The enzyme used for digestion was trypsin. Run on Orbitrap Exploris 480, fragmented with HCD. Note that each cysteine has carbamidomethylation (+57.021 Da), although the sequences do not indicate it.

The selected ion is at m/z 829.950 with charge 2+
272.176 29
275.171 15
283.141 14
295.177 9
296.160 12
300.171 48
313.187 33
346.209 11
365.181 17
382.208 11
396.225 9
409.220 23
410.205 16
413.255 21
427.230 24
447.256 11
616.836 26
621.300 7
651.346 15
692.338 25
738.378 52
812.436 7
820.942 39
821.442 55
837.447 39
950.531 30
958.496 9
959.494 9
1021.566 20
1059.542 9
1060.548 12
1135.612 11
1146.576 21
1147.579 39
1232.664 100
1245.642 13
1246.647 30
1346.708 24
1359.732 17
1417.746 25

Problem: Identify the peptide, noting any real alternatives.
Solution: QLANPNALVSGFTAAGK (confident)

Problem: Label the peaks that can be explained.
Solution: y3 = 275.171, internal ANP = 283.141, b3-H2O = 295.177, b3-NH3 = 296.160, b3 = 313.187, y4 = 346.209, internal LANP = 396.225, b4-H2O = 409.220, b4-NH3 = 410.205, b4 = 427.230, y5 = 447.256, y13 2+ = 616.836, b6-NH3 = 621.300, y7 = 651.346, b7-NH3 = 692.338, y8 = 738.378, precursor-H2O 2+ = 820.942, precursor-H2O 2+ M+1 = 821.442, y9 = 837.447, y10 = 950.531, y11 = 1021.566, y12 = 1135.612, y13 = 1232.664, y14 = 1346.708, y15 = 1417.746

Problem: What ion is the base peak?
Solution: m/z 1232.664 corresponds to y13, i.e. the last 13 residues (PNALVSGFTAAGK), charge 1+.

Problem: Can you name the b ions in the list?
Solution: b3 and b4.

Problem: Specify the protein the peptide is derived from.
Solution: 5'-nucleotidase family protein (MXAN_2470, Q1D9I3), residues 425 to 441.